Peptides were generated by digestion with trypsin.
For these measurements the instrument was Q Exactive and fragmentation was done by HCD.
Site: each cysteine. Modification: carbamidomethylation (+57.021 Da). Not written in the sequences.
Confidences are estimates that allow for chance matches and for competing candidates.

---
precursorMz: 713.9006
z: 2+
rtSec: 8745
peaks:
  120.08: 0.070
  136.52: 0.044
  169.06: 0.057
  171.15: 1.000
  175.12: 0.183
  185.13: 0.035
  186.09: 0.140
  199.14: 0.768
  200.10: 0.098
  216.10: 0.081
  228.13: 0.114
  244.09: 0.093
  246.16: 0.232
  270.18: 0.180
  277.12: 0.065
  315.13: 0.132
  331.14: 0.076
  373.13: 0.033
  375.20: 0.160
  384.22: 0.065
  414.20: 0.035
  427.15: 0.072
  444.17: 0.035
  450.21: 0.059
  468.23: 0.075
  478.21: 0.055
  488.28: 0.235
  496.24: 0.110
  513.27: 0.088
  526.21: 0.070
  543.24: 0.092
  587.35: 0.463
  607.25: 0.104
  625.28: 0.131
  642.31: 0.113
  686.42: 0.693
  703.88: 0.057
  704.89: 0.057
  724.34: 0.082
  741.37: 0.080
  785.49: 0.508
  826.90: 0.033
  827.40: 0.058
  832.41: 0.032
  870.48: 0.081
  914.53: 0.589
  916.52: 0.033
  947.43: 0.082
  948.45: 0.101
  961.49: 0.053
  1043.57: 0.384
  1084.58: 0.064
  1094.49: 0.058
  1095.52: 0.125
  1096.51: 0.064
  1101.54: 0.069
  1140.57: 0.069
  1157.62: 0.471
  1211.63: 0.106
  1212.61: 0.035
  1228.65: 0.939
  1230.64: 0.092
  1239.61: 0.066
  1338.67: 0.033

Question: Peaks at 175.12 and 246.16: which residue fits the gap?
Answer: It works out to 71.04, which fits alanine (A) (residue mass 71.04).

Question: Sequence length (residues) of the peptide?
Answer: 13 residues.

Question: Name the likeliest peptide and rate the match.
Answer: VVANEEVVVLEAR
Chance of being right: 99%

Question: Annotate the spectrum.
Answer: y1 = 175.12, y2 = 246.16, y3 = 375.20, y4 = 488.28, y5 = 587.35, y6 = 686.42, y7 = 785.49, y8 = 914.53, y9 = 1043.57, y10 = 1157.62, y11 = 1228.65, b2 = 199.14, b3 = 270.18, b4 = 384.22, b5 = 513.27, b6 = 642.31, b7 = 741.37, y11-NH3 = 1211.63, b5-NH3 = 496.24, b6-NH3 = 625.28, b7-NH3 = 724.34, a2 = 171.15, precursor-H2O²⁺ = 704.89, int(AN) = 186.09, int(NE-CO) = 216.10, int(NE) = 244.09, int(ANE) = 315.13, int(NEE) = 373.13, int(VANE) = 414.20, int(ANEE) = 444.17

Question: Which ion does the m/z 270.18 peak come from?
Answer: The peak at m/z 270.18 is assigned to b3, which represents the first 3 residues (VVA), charge 1+.

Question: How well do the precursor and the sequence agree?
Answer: By calculation the m/z is 713.8986, which means an error of +2.7 ppm.

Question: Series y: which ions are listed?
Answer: y1, y2, y3, y4, y5, y6, y7, y8, y9, y10 and y11.

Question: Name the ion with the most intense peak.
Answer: The identity of the m/z 171.15 peak is a2: the first 2 residues (VV), charge 1+, minus CO.